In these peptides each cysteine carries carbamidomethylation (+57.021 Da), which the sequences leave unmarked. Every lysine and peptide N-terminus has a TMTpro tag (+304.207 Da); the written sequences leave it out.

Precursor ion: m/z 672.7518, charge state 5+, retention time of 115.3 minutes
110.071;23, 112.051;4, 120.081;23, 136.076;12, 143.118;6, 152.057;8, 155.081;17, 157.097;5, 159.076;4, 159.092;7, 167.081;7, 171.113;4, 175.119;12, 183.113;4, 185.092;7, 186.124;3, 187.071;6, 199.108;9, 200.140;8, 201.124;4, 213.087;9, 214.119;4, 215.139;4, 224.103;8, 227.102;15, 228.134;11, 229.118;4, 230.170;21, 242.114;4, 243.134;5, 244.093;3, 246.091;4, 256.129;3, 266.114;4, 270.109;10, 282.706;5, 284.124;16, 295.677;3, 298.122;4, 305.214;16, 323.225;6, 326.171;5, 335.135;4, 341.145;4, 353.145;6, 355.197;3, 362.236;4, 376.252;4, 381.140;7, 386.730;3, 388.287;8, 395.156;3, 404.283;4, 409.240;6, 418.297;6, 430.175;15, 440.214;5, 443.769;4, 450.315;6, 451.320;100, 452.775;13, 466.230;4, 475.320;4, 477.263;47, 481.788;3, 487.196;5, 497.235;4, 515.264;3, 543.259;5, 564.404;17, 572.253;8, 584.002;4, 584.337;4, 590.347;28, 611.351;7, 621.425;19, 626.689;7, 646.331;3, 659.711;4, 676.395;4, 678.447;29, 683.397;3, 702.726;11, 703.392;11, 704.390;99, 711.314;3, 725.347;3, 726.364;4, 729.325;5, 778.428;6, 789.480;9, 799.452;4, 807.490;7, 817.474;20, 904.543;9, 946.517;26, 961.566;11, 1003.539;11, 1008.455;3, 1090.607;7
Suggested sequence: GDINIEGPSMNIEGPDLNVEGPEGGLK
Confidence: confident
Modifications: only the fixed ones; Molecular formula: C132[13C]14H237N33[15N]4O50S; Intensity explained: 69%; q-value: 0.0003; From protein: Neuroblast differentiation-associated protein AHNAK (AHNAK, Q09666); Organism: Homo sapiens; Observed mass: 3358.723 Da; Residues the ladder does not order: P8-V19
Annotation:
internal-GL-CO: 143.118
internal-GP: 155.081
internal-PS-CO: 157.097
internal-EG-CO: 159.076
internal-PS-H2O: 167.081
internal-GL: 171.113
internal-PS: 185.092
internal-NV-CO: 186.124
internal-EG: 187.071
internal-PE-CO: 199.108
internal-IN-CO: 200.140
internal-DI-CO: 201.124
internal-PD: 213.087
internal-NV: 214.119
internal-IE-CO: 215.139
internal-GPS-H2O: 224.103
internal-PE: 227.102
internal-IN: 228.134
internal-DI: 229.118
internal-GPS: 242.114
internal-IE: 243.134
internal-EGG: 244.093
internal-MN: 246.091
internal-EGP-H2O: 266.114
internal-GPD: 270.109
y2²⁺: 282.706
internal-EGP: 284.124
whole tag: 305.214
internal-PDL: 326.171
internal-GPEG: 341.145
b1: 362.236
internal-PSMN: 430.175
internal-PDLN: 440.214
y6-H2O²⁺: 443.769
y1: 451.320
y6²⁺: 452.775
b2: 477.263
internal-PSMNI: 543.259
y2: 564.404
b3: 590.347
y3: 621.425
a4: 676.395
y4: 678.447
b4: 704.390
y5-H2O: 789.480
y5: 807.490
b5: 817.474
y6: 904.543
b6: 946.517
y7: 961.566
b7: 1003.539
y8: 1090.607

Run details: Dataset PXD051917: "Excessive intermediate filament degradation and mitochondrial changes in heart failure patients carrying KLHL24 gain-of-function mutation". Taxonomy: Homo sapiens. Proteins were proteolysed with trypsin. MS/MS on Orbitrap Exploris 480, fragmentation by HCD.